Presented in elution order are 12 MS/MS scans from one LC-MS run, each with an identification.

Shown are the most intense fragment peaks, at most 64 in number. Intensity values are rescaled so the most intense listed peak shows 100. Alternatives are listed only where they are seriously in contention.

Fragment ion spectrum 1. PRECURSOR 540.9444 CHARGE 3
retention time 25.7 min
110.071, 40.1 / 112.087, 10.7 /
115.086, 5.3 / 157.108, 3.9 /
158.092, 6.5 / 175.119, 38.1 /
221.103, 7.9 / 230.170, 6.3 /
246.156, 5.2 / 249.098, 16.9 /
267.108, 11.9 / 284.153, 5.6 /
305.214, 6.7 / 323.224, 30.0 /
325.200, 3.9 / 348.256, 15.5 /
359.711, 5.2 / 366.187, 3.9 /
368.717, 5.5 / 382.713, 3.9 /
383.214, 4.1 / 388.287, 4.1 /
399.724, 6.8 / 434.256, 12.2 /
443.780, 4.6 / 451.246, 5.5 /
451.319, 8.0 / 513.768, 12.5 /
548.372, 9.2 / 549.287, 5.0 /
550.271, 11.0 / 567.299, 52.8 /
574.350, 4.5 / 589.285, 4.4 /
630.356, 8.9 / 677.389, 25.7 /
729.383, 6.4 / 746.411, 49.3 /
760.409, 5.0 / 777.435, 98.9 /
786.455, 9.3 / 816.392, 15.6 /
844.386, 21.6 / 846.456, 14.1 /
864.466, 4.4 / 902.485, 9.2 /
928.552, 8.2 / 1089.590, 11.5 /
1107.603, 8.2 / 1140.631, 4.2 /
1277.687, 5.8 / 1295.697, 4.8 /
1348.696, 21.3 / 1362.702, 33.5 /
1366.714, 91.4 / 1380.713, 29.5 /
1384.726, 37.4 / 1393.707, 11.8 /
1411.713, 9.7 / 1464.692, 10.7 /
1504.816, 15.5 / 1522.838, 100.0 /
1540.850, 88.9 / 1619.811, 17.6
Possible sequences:
- [TMTpro]-Q[Deamidated]S[Phospho]RSPLPSHAR [85%]
Explained peaks: y1 +R = 175.119, y2 +A = 246.156, y3 +H = 383.214, y5 +PS = 567.299, y5^2 = 284.153, y7 +PL = 777.435, y8 +S = 864.466, b1 +[TMTpro]-Q[Deamidated] = 434.256, b4 +S[Phospho]RS = 844.386, y1-H2O = 157.108, y1-NH3 = 158.092, y3-NH3 = 366.187, y5-H2O = 549.287, y5-NH3 = 550.271, y7-NH3 = 760.409, y8-H2O = 846.456, y10-H3PO4 = 1089.590, b4-H3PO4 = 746.411, b8-H3PO4 = 1140.631, b9-H3PO4 = 1277.687, a4 = 816.392, Imm-H = 110.071, Imm-R-NH3 = 112.087, whole tag = 305.214

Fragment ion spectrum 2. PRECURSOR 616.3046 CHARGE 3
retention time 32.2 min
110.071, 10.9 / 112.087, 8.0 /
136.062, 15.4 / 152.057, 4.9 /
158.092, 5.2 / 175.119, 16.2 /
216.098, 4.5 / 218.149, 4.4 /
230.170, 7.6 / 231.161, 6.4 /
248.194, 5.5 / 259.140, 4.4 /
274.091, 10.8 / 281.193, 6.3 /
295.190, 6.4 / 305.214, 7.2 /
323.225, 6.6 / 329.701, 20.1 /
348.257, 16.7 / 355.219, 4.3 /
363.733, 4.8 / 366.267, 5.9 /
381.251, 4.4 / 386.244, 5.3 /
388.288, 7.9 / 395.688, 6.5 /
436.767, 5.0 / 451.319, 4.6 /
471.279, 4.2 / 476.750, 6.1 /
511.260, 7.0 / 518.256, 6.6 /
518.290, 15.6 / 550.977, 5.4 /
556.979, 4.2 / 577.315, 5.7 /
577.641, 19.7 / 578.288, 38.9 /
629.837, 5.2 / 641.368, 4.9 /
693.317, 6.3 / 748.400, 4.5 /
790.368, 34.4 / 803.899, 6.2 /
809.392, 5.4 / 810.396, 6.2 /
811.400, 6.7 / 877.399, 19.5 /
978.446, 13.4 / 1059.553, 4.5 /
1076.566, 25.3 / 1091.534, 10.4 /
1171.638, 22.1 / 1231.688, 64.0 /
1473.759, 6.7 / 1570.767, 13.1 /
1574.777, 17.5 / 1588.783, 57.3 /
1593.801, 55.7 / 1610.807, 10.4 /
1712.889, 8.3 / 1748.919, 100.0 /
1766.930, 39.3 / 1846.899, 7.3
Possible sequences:
- [TMTpro]-RQS[Phospho]LTSPDSQSTR [99%]
Explained peaks: y1 +R = 175.119, y5 = 578.288, y6 +D = 693.317, y7 +P = 790.368, y7^2 = 395.688, y8 +S = 877.399, y9 +T = 978.446, y10 +L = 1091.534, b1^2 +[TMTpro]-R = 231.161, b2^2 +Q = 295.190, y1-NH3 = 158.092, y2-NH3 = 259.140, b3-H3PO4^2 = 329.701, b4-H3PO4^2 = 386.244, b5-H3PO4^2 = 436.767, b5-H2O^2 = 476.750, b8-H3PO4 = 1171.638, b9-H3PO4^2 = 629.837, b11-H3PO4 = 1473.759, prec = 1846.899, Imm-R-NH3 = 112.087, whole tag = 305.214

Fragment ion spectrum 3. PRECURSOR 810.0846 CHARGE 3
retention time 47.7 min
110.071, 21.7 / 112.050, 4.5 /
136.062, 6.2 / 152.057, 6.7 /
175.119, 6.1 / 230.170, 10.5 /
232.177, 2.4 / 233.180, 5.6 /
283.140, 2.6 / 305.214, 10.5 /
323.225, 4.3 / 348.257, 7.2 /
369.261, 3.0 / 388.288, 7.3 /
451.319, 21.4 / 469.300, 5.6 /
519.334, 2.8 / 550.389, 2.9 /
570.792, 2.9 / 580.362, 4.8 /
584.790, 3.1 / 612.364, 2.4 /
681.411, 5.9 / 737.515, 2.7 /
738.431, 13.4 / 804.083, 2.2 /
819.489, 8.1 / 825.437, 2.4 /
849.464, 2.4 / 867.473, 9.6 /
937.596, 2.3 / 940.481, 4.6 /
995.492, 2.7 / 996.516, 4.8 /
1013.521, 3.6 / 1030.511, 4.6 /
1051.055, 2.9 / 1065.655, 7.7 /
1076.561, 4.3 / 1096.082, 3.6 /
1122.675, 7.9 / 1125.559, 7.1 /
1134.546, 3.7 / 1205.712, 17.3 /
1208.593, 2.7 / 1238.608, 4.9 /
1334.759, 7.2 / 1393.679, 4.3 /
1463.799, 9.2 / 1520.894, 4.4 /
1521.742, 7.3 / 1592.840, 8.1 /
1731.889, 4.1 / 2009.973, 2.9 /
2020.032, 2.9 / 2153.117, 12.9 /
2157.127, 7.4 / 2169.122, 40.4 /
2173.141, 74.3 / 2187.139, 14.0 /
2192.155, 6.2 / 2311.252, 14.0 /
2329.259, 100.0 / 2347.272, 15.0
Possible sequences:
- [TMTpro]-K[TMTpro]AEGAGTEEEGT[Phospho]Q[Deamidated]K[TMTpro] [90%]
Explained peaks: y1 +K[TMTpro] = 451.319, y2 +Q[Deamidated] = 580.362, b1 +[TMTpro]-K[TMTpro] = 737.515, b1^2 = 369.261, b3 +AE = 937.596, b3^2 = 469.300, b5 +GA = 1065.655, b6 +G = 1122.675, b7^2 +T = 612.364, y5-H3PO4 = 849.464, y8-H3PO4 = 1208.593, y11-H3PO4 = 1393.679, b7-H2O = 1205.712, b8-H2O = 1334.759, b9-H2O = 1463.799, b10-H2O = 1592.840, b11-H2O^2 = 825.437, b13-H3PO4^2 = 940.481, prec-H2O^3 = 804.083, whole tag = 305.214

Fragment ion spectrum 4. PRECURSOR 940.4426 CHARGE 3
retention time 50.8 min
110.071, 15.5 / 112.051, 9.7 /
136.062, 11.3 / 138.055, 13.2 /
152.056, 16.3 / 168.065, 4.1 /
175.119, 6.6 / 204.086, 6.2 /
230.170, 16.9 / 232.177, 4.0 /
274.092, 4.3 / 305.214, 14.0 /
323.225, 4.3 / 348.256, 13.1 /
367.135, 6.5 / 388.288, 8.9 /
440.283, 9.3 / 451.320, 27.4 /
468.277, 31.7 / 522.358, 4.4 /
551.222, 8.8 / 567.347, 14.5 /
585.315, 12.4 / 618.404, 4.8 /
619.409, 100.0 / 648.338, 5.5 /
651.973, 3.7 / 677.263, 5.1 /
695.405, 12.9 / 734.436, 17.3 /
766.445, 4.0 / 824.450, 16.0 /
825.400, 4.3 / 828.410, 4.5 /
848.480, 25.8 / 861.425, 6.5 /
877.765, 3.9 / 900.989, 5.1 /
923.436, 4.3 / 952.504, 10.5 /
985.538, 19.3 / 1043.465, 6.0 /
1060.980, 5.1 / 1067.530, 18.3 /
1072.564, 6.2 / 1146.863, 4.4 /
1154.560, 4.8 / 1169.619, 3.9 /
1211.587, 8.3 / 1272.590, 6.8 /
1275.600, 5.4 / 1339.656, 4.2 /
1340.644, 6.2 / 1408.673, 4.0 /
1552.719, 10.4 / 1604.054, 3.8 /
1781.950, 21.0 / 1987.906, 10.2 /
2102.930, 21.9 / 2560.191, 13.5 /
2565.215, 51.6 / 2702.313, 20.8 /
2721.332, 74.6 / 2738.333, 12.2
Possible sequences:
- [TMTpro]-YVQEQDSGQSGS[Phospho]PSHNDPAK[TMTpro] [95%]
Explained peaks: y1 +K[TMTpro] = 451.320, y2 +A = 522.358, y3 +P = 619.409, y4 +D = 734.436, y5 +N = 848.480, y6 +H = 985.538, y7 +S = 1072.564, y8 +P = 1169.619, y8^2 = 585.315, b1 +[TMTpro]-Y = 468.277, b2 +V = 567.347, b3 +Q = 695.405, b4 +E = 824.450, b5 +Q = 952.504, b6 +D = 1067.530, b7 +S = 1154.560, b8 +G = 1211.587, b9 +Q = 1339.656, y10-H3PO4^2 = 648.338, b10-H2O = 1408.673, b12-H3PO4 = 1552.719, b16-H3PO4 = 1987.906, b17-H3PO4 = 2102.930, a1 = 440.283, internal-HND = 367.135, internal-PSHND = 551.222, Imm-H = 110.071, whole tag = 305.214

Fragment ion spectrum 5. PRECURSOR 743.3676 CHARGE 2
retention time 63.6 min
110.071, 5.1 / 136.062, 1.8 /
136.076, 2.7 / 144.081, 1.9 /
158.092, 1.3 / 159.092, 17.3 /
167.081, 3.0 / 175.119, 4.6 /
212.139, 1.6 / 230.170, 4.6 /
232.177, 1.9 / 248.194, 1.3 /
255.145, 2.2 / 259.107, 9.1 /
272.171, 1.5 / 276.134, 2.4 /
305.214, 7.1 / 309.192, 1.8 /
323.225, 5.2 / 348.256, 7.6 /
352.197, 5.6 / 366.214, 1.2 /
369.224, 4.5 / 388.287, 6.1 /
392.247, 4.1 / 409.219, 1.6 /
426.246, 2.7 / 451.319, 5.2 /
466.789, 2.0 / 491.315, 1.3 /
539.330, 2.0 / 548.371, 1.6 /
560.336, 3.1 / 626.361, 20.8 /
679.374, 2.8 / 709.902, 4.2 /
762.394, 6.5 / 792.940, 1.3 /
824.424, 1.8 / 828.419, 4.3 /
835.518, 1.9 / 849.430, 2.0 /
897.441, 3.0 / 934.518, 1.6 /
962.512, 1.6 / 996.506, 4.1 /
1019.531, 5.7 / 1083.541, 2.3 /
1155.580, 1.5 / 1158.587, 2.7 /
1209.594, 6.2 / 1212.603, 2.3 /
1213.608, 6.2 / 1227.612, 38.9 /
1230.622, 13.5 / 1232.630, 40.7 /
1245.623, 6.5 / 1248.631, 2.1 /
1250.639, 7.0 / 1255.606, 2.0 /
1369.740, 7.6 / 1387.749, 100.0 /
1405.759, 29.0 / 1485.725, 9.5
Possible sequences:
- [TMTpro]-SVS[Phospho]SDSLGPPR [98%]
Explained peaks: y1 +R = 175.119, y2 +P = 272.171, y3 +P = 369.224, y4 +G = 426.246, y5 +L = 539.330, y6 +S = 626.361, y8 +SD = 828.419, b1 +[TMTpro]-S = 392.247, b2 +V = 491.315, y1-NH3 = 158.092, y2-NH3 = 255.145, y3-NH3 = 352.197, y4-NH3 = 409.219, y9-H3PO4 = 897.441, y10-H3PO4 = 996.506, b3-H3PO4 = 560.336, b5-H3PO4 = 762.394, b6-H3PO4 = 849.430, b7-H3PO4 = 962.512, b8-H3PO4 = 1019.531, prec = 1485.725, whole tag = 305.214

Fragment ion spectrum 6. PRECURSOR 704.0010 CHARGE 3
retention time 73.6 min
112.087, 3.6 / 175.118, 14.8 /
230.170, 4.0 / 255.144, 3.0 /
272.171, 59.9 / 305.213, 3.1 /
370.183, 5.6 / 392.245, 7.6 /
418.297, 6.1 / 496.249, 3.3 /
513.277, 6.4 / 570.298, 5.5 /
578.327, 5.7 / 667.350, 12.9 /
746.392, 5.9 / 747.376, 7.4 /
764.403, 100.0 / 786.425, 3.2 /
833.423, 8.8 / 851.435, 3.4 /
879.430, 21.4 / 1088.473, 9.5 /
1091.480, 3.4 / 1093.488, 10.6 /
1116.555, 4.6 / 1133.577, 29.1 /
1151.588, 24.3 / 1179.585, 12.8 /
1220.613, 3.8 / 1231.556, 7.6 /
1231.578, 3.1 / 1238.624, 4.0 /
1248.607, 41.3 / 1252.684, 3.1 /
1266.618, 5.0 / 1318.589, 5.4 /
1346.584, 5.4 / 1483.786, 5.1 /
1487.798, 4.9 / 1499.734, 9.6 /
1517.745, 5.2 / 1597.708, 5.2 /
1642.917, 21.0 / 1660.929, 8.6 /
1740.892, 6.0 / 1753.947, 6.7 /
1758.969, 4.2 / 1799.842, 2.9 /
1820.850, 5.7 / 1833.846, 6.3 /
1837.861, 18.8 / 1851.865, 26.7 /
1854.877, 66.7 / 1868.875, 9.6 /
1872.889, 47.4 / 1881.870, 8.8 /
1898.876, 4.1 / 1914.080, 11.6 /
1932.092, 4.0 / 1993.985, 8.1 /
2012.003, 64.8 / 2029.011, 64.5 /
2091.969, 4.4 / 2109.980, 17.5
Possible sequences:
- [TMTpro]-LC[Carbamidomethyl]WN[Deamidated]GS[Phospho]RSPPGPPGSR [90%]
Explained peaks: y1 +R = 175.118, y5 = 513.277, y6 +G = 570.298, y7 +P = 667.350, y9 +SP = 851.435, y12 +GS[Phospho]R = 1231.556, b1 +[TMTpro]-L = 418.297, b2 +C[Carbamidomethyl] = 578.327, b3 +W = 764.403, b4 +N[Deamidated] = 879.430, b8 = 1346.584, b11 +PPG = 1597.708, y5-NH3 = 496.249, y8-NH3 = 747.376, y9-H2O = 833.423, y12-H3PO4 = 1133.577, b3-H2O = 746.392, b8-H3PO4 = 1248.607, b11-H3PO4 = 1499.734, a8 = 1318.589, prec = 2109.980, Imm-R-NH3 = 112.087, whole tag = 305.213

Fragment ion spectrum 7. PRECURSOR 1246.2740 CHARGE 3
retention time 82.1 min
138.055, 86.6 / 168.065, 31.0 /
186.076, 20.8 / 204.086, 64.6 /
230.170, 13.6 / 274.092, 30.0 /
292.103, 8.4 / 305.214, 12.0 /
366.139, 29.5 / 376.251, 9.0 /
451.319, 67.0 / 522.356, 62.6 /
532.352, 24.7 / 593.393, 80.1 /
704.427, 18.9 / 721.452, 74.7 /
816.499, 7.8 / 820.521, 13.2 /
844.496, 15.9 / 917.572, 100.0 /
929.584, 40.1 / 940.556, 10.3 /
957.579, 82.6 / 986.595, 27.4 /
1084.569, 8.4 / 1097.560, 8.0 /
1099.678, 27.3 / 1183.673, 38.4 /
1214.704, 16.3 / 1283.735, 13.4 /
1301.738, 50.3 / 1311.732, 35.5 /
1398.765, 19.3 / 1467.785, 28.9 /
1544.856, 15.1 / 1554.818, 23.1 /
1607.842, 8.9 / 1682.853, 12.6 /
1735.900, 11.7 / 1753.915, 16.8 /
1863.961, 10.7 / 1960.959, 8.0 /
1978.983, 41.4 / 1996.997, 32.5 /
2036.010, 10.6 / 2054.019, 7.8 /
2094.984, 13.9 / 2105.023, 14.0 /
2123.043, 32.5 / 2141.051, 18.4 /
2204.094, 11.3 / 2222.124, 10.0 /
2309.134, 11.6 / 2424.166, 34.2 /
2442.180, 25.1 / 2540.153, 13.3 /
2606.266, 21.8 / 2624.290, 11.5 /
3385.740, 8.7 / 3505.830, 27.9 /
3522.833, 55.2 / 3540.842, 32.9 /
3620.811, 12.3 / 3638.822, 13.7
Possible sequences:
- [TMTpro]-ARPSQLPEQSS[Phospho]SAQQN[Deamidated]GSVSDIS[Phospho]PVQAAK[TMTpro] [90%]
Explained peaks: y1 +K[TMTpro] = 451.319, y2 +A = 522.356, y3 +A = 593.393, y4 +Q = 721.452, y5 +V = 820.521, y6 +P = 917.572, y7 +S[Phospho] = 1084.569, b1 +[TMTpro]-A = 376.251, b2 +R = 532.352, b5 +PSQ = 844.496, b6 +L = 957.579, b8 +PE = 1183.673, b9 +Q = 1311.732, b10 +S = 1398.765, b16 = 2094.984, b21 = 2540.153, y4-NH3 = 704.427, y7-H3PO4 = 986.595, y8-H3PO4 = 1099.678, y9-H3PO4 = 1214.704, y10-H3PO4 = 1301.738, y13-H3PO4 = 1544.856, b6-NH3 = 940.556, b11-H3PO4 = 1467.785, b12-H3PO4 = 1554.818, b14-H3PO4 = 1753.915, b16-H3PO4 = 1996.997, b17-H3PO4 = 2054.019, b18-H3PO4 = 2141.051, b21-H3PO4 = 2442.180, a5 = 816.499, a6 = 929.584, a9 = 1283.735, whole tag = 305.214

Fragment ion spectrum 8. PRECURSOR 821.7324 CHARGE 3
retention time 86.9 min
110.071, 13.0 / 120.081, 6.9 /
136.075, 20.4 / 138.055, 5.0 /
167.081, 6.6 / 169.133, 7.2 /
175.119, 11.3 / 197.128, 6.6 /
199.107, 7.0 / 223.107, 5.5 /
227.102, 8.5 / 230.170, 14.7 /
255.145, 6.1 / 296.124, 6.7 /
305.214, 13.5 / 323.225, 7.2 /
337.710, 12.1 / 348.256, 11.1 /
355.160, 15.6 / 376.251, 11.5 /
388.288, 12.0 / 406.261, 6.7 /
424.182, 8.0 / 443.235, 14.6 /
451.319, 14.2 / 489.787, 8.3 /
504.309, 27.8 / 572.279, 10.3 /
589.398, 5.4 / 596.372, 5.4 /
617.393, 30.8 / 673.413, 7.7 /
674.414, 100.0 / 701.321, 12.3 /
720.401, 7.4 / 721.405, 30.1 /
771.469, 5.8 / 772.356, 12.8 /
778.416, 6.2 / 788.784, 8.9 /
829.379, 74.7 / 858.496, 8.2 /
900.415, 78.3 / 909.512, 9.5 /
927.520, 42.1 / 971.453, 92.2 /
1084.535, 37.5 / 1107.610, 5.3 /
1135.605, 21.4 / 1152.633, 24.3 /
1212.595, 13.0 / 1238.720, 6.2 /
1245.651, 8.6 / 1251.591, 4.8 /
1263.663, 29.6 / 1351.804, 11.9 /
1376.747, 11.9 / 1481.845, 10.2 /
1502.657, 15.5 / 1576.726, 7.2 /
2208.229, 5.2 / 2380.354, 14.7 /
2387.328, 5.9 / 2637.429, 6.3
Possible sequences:
- [TMTpro]-AQLGPSS[Phospho]PEQLAAGAEEGGGPR [98%]
Explained peaks: y1 +R = 175.119, y5 = 443.235, y6 +E = 572.279, y7 +E = 701.321, y8 +A = 772.356, y9 +G = 829.379, y10 +A = 900.415, y11 +A = 971.453, y12 +L = 1084.535, y13 +Q = 1212.595, b1 +[TMTpro]-A = 376.251, b2 +Q = 504.309, b3 +L = 617.393, b4 +G = 674.414, b5 +P = 771.469, b6 +S = 858.496, b9 +S[Phospho]PE = 1251.591, y2-NH3 = 255.145, b7-H3PO4 = 927.520, a1 = 348.256, a3 = 589.398, internal-PE-CO = 199.107, internal-PE = 227.102, internal-PEQ = 355.160, whole tag = 305.214

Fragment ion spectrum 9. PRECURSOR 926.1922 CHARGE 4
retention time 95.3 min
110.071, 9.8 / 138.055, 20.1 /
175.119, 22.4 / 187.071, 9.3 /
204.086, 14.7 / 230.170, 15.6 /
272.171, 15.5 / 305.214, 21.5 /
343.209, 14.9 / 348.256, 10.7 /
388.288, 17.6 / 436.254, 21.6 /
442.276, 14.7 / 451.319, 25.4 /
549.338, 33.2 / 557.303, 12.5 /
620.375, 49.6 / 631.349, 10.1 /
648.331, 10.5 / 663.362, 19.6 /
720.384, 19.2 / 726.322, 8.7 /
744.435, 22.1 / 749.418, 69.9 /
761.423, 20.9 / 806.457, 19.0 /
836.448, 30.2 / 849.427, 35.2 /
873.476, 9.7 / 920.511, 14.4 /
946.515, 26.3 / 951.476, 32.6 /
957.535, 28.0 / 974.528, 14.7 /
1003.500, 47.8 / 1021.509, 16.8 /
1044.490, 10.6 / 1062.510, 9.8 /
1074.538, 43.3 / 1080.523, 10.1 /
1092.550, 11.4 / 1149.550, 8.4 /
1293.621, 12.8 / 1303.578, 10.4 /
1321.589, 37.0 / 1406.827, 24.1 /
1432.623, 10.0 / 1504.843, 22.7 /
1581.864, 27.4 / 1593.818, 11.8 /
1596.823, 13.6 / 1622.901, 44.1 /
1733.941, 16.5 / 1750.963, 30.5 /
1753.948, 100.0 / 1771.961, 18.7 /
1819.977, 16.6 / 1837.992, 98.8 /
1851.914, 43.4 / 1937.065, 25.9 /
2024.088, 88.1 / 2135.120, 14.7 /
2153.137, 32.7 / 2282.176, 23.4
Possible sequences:
- [TMTpro]-MLAESDES[Phospho]GDEESVSQTDK[TMTpro]TELQNTLR selected as M+1 [99%]
Explained peaks: y1 +R = 175.119, y5 = 631.349, y6 +L = 744.435, y7 +E = 873.476, y8 +T = 974.528, y9 +K[TMTpro] = 1406.827, y10^2 +D = 761.423, y11 +T = 1622.901, y12 +Q = 1750.963, y13 +S = 1837.992, y14 +V = 1937.065, y15 +S = 2024.088, y16 +E = 2153.137, y17 +E = 2282.176, b1 +[TMTpro]-M = 436.254, b2 +L = 549.338, b3 +A = 620.375, b4 +E = 749.418, b5 +S = 836.448, b6 +D = 951.476, b7 +E = 1080.523, y12-NH3 = 1733.941, y13-H2O = 1819.977, y16-H2O = 2135.120, b7-H2O = 1062.510, b8-H3PO4 = 1149.550, b10-H3PO4 = 1321.589, whole tag = 305.214

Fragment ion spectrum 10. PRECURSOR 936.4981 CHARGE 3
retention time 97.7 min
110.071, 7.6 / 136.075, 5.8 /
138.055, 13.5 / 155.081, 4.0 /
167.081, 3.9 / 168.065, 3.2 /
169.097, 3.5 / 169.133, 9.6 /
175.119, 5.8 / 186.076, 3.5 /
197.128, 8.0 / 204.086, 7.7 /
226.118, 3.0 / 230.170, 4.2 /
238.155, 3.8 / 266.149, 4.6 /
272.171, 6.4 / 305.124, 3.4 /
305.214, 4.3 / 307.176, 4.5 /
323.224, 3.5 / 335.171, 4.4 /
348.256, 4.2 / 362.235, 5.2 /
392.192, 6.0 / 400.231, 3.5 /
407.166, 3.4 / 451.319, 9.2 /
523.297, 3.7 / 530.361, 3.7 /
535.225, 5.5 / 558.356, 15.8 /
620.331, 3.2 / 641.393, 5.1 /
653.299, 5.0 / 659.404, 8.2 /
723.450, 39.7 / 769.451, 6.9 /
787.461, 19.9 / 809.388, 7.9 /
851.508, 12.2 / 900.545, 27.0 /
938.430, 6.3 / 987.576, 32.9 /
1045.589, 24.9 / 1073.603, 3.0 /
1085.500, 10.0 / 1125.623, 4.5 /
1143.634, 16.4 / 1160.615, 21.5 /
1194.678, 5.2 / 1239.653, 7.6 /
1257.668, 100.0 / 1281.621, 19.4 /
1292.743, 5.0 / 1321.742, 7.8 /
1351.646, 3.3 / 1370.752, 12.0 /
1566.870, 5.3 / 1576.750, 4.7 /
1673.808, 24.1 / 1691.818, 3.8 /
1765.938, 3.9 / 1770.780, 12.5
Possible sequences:
- [TMTpro]-GPVTQLSS[Phospho]SPVLPN[Deamidated]GHQPLLQPR [90%]
Explained peaks: y1 +R = 175.119, y2 +P = 272.171, y3 +Q = 400.231, y6 +PLL = 723.450, y7 +Q = 851.508, y9 +GH = 1045.589, y9^2 = 523.297, y10 +N[Deamidated] = 1160.615, y11 +P = 1257.668, y12 +L = 1370.752, y14 +PV = 1566.870, b1 +[TMTpro]-G = 362.235, b3 +PV = 558.356, b4 +T = 659.404, b5 +Q = 787.461, b6 +L = 900.545, b7 +S = 987.576, b4-H2O = 641.393, b5-H2O = 769.451, b9-H3PO4 = 1143.634, a3 = 530.361, internal-PV-CO = 169.133, internal-PV = 197.128, internal-QP = 226.118, internal-PN[Deamidated]GH = 407.166, internal-PN[Deamidated]GHQ = 535.225, Imm-H = 110.071, whole tag = 305.214

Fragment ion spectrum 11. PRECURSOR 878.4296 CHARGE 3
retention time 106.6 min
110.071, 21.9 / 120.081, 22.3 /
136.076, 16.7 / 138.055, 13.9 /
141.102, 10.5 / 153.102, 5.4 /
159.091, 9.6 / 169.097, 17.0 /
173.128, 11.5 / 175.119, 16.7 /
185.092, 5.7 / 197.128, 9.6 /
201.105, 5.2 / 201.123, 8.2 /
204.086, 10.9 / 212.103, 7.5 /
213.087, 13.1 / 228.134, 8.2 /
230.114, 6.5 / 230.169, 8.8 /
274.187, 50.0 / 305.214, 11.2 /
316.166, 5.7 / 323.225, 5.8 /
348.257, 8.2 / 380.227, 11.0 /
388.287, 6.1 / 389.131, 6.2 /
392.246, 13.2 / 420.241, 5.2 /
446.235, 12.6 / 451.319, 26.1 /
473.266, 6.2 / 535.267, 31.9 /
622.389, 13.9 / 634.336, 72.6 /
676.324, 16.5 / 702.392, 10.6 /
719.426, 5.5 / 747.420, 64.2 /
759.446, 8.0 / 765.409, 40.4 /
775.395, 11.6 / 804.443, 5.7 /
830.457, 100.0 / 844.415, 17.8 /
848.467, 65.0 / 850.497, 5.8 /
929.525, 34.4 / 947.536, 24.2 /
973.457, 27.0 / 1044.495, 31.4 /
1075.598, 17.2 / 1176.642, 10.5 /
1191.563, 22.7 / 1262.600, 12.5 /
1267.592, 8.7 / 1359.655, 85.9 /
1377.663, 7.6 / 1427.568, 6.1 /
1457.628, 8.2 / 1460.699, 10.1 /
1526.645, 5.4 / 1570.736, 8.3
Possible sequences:
- [TMTpro]-N[Deamidated]DVITVQTPAFAES[Phospho]VTEGDVR [90%]
Explained peaks: y1 +R = 175.119, y2 +V = 274.187, y4 +GD = 446.235, y6 +TE = 676.324, y7 +V = 775.395, y13 = 1457.628, b1 +[TMTpro]-N[Deamidated] = 420.241, b2 +D = 535.267, b3 +V = 634.336, b4 +I = 747.420, b5 +T = 848.467, b6 +V = 947.536, b7 +Q = 1075.598, b8 +T = 1176.642, y8-H3PO4 = 844.415, y9-H3PO4 = 973.457, y10-H3PO4 = 1044.495, y11-H3PO4 = 1191.563, y12-H3PO4 = 1262.600, y13-H3PO4 = 1359.655, y14-H3PO4 = 1460.699, b5-H2O = 830.457, b6-H2O = 929.525, a1 = 392.246, a4 = 719.426, internal-PA-CO = 141.102, internal-PA = 169.097, internal-TV-CO = 173.128, internal-TV = 201.123, internal-QT-H2O = 212.103, internal-VQ = 228.134, internal-QT = 230.114, internal-PAF = 316.166, Imm-F = 120.081, whole tag = 305.214

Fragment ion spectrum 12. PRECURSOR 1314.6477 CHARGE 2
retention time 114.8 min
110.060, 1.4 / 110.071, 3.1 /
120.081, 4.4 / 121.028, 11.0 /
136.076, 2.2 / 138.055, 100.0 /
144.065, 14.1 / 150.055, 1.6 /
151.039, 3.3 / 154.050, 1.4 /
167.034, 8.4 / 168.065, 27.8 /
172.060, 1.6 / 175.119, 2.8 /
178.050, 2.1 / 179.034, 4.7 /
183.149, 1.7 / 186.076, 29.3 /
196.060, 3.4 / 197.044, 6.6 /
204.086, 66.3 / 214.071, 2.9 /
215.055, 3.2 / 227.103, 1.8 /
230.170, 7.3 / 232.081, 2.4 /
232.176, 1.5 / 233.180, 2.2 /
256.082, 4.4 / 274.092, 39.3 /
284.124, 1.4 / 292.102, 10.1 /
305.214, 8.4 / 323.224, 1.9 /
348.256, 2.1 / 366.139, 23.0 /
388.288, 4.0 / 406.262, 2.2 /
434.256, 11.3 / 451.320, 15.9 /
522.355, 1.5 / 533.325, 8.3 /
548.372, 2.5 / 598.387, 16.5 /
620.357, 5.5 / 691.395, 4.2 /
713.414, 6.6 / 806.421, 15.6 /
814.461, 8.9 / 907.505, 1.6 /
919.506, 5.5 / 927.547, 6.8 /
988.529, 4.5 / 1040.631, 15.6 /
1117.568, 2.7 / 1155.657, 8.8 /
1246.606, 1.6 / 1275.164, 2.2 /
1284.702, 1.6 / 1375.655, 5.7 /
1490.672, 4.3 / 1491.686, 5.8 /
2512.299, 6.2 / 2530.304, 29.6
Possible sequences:
- [TMTpro]-EVSADLS[Phospho]EEEN[Deamidated]LLTDFK[TMTpro] [90%]
Explained peaks: y1 +K[TMTpro] = 451.320, y2 +F = 598.387, y3 +D = 713.414, y4 +T = 814.461, y5 +L = 927.547, y6 +L = 1040.631, y7 +N[Deamidated] = 1155.657, y8 +E = 1284.702, b1 +[TMTpro]-E = 434.256, b2 +V = 533.325, b3 +S = 620.357, b4 +A = 691.395, b5 +D = 806.421, b6 +L = 919.506, b7-H3PO4 = 988.529, b8-H3PO4 = 1117.568, b9-H3PO4 = 1246.606, b10-H3PO4 = 1375.655, b11-H3PO4 = 1490.672, a1 = 406.262, Imm-F = 120.081, whole tag = 305.214, b11-H3PO4 M+1 = 1491.686

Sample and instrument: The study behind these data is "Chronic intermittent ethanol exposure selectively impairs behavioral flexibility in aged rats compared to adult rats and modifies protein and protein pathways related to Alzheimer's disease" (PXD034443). This one is from Rattus norvegicus. Sample conditions: material: hippocampus; time: aged (70 weeks old at start); extract: phosphopeptide enrichment; tmt mix: ethanol gavage and water gavage rats; fraction: 4. Digestion: trypsin. The instrument in this experiment was Q Exactive HF.